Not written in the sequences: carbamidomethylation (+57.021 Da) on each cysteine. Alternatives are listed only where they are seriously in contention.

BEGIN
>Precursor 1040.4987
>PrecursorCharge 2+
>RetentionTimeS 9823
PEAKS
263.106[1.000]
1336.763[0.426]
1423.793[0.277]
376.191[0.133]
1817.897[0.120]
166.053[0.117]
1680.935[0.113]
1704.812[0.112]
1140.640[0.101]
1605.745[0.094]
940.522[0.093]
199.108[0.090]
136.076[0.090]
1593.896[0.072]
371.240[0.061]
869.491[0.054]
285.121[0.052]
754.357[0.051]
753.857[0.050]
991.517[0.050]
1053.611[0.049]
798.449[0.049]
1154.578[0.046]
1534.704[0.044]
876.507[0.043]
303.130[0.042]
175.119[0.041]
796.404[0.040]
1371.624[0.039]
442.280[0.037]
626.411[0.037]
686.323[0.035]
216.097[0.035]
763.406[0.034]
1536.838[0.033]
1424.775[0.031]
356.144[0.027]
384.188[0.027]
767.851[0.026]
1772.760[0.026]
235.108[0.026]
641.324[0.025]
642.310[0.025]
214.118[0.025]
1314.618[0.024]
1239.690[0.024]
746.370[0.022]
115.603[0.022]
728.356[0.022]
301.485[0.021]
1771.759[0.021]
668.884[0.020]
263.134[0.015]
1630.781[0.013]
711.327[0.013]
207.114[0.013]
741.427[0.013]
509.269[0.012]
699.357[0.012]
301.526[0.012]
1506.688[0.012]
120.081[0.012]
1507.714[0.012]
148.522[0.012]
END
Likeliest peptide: VNLIGEHIDYCGYAVLPM[Oxidation]
Posterior probability: 0.99
Other possibilities: none
PTMs: oxidation on M18
Elemental formula: C93H142N22O28S2
Monoisotopic mass: 2078.9805 Da
Share of listed intensity explained: 50%
Bonds covered: 12 of 17
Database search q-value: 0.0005
Neutral mass: 2078.983 Da
Specificity: one end was not made by the enzyme
Order taken from the database: V1-N2, L3-H7
Assigned peaks: 263.106 y2; 376.191 y3; 1817.897 b16; 166.053 y1; 1704.812 b15; 1605.745 b14; 199.108 y2-CH4SO; 136.076 immonium Y; 991.517 b9; 1154.578 b10; 1534.704 b13; 876.507 b8; 1371.624 b12; 686.323 b12++; 763.406 b7; 767.851 b13++; 235.108 internal YA; 214.118 b2; 1314.618 b11; 207.114 internal YA-CO

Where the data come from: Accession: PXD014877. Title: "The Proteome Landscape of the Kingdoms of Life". The proteins were cleaved with trypsin. Mass spectrometer Q Exactive, fragmentation HCD.